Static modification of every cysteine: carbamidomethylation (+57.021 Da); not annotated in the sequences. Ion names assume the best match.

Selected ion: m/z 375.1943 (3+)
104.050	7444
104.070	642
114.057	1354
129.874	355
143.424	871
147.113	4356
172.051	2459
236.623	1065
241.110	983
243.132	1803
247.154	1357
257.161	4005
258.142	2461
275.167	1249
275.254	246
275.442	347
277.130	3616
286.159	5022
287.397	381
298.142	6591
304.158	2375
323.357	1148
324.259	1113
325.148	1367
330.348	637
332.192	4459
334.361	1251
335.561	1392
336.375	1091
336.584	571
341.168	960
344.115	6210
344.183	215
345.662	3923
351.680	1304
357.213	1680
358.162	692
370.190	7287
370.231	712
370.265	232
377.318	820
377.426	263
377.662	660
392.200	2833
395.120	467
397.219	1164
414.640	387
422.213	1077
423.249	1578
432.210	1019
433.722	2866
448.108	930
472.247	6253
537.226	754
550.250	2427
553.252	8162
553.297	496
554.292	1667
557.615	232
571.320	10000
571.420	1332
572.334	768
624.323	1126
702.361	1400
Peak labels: no ion series assigned
Proposed peptide: not identified
Precursor neutral mass: 1122.561 Da

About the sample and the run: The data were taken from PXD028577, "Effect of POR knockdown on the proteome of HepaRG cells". Sample source (organism): Homo sapiens. Sample conditions: strain: HepaRG; material: differentiated HepaRG cells; genotype: vector control. Digestion enzyme: trypsin. The mass spectrometer was 6550 iFunnel Q-TOF LC/MS.